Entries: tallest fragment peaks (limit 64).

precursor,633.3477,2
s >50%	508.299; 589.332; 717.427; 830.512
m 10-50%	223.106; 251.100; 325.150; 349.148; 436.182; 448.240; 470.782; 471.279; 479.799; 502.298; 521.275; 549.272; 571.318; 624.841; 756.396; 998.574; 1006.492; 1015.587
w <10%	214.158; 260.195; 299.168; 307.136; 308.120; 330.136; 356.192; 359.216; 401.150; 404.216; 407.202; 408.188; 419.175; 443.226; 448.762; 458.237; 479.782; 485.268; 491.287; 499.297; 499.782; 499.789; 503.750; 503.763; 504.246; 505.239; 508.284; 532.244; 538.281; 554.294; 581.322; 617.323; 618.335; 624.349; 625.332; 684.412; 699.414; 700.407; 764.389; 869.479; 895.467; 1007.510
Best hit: SYGQLKSGGQLK (prob. 99%)
Calculated monoisotopic mass: 1264.6776 Da; Precursor mass error: +2.6 ppm; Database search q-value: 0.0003; Observed mass: 1264.681 Da
Peak annotations: 260.195 = y(2)+, 502.298 = y(5)+, 589.332 = y(6)+, 717.427 = y(7)+, 359.216 = y(7)++, 830.512 = y(8)+, 479.782 = y(9)++, 1015.587 = y(10)+, 508.299 = y(10)++, 251.100 = b(2)+, 308.120 = b(3)+, 436.182 = b(4)+, 549.272 = b(5)+, 764.389 = b(7)+, 1006.492 = b(10)+, 503.750 = b(10)++, 485.268 = y(5)-NH3+, 571.318 = y(6)-H2O+, 699.414 = y(7)-H2O+, 700.407 = y(7)-NH3+, 470.782 = y(9)-H2O++, 471.279 = y(9)-NH3++, 998.574 = y(10)-NH3+, 499.297 = y(10)-H2O++, 499.782 = y(10)-NH3++, 581.322 = y(11)-NH3++, 532.244 = b(5)-NH3+, 223.106 = a(2)+, 408.188 = a(4)+, 624.349 = precursor-H2O++, 624.841 = precursor-NH3++, 299.168 = int. GQL, 349.148 = int. YGQ, 356.192 = int. GGQL

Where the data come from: The sample material stems from Mus musculus. Was there a digestion step? No, the peptides were measured without protease treatment. Analysis was carried out on timsTOF HT.